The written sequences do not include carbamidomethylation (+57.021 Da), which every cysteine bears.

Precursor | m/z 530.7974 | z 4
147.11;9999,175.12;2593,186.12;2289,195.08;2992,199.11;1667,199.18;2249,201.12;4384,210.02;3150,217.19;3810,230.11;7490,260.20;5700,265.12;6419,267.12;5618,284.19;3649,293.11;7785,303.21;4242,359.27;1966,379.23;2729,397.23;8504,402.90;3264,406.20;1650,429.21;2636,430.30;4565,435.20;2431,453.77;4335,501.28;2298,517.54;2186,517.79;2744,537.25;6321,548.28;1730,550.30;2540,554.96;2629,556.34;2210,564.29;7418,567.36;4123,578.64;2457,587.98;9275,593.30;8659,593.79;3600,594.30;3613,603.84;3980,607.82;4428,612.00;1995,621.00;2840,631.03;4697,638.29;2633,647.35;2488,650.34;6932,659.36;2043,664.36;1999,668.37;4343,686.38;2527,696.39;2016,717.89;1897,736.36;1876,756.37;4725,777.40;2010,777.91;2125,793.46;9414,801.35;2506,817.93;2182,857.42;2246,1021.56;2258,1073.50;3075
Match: TQKKAEVEGKDLPEHAVLK
How sure: 99%
Next best: nothing close
Explained intensity: 53%; Bonds covered: 14 of 18; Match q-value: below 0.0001; From protein: Heterogeneous nuclear ribonucleoprotein U (HNRNPU, Q00839); Residues: 617-635; Species: Homo sapiens; Residues whose order the peaks leave open: T1-Q2, A5-E6, G9-K10
Identified fragments: y1+ = 147.11, int GK = 186.12, b2+ = 230.11, y2+ = 260.20, y5++ = 284.19, y3+ = 359.27, y7++ = 397.23, y11+++ = 402.90, y4+ = 430.30, int PEHA = 435.20, y8++ = 453.77, b10++ = 550.30, b15+++ = 564.29, y5+ = 567.36, b16+++ = 587.98, y11++ = 603.84, b11++ = 607.82, b17+++ = 621.00, y17+++ = 631.03, int PEHAVL = 647.35, y12-H2O++ = 659.36, b12++ = 664.36, y12++ = 668.37, b6+ = 686.38, y6+ = 696.39, y13++ = 717.89, b14++ = 777.40, b14++ isotope = 777.91, y7+ = 793.46, y15++ = 817.93, y9+ = 1021.56

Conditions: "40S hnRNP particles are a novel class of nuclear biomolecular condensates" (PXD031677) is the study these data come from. Taxon: Homo sapiens. Peptides were generated by digestion with trypsin.